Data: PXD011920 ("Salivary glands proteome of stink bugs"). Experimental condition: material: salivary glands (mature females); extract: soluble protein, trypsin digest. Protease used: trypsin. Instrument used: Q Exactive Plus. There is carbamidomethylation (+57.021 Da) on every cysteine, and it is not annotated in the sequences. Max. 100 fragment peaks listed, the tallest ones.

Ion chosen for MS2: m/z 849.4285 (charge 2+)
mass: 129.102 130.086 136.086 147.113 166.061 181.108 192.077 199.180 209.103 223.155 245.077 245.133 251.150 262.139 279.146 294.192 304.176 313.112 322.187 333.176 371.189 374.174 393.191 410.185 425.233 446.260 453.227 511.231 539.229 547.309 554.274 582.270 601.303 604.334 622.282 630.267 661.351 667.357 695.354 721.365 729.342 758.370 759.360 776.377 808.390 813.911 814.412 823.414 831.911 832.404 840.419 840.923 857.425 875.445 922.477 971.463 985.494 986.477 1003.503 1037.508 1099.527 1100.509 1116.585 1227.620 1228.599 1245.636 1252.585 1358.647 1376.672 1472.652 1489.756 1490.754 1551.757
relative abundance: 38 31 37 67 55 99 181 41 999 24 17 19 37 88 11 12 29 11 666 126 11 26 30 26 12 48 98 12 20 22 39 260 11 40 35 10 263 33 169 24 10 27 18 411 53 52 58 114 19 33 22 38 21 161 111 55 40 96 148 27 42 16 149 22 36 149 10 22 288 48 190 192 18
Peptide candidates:
1. AHIMEIQVN[Deamidated]GGTIADK | very strong, 99%
Modifications: deamidation on N9 | Error: -1.8 ppm | Explained intensity: 87% | Precursor neutral mass: 1696.842 Da | Residues whose order the peaks leave open: none
Matched peaks:
* 147.113 = y1
* 262.139 = y2
* 333.176 = y3
* 446.260 = y4
* 547.309 = y5
* 604.334 = y6
* 661.351 = y7
* 776.377 = y8
* 875.445 = y9
* 1003.503 = y10
* 1116.585 = y11
* 1245.636 = y12
* 1376.672 = y13
* 1489.756 = y14
* 813.911 = y15^2
* 209.103 = b2
* 322.187 = b3
* 453.227 = b4
* 582.270 = b5
* 695.354 = b6
* 823.414 = b7
* 922.477 = b8
* 1037.508 = b9
* 1551.757 = b15
* 129.102 = y1-H2O
* 130.086 = y1-NH3
* 758.370 = y8-H2O
* 985.494 = y10-H2O
* 986.477 = y10-NH3
* 1227.620 = y12-H2O
* 1228.599 = y12-NH3
* 304.176 = b3-H2O
* 181.108 = a2
* 294.192 = a3
* 425.233 = a4
* 554.274 = a5
* 667.357 = a6
* 840.419 = prec-H2O^2
* 840.923 = prec-NH3^2
* 223.155 = internal HI-CO
* 245.133 = internal IM
* 251.150 = internal HI
* 371.189 = internal EIQ
* 374.174 = internal IME
* 511.231 = internal HIME
* 814.412 = y15^2+i
* 1490.754 = y14+i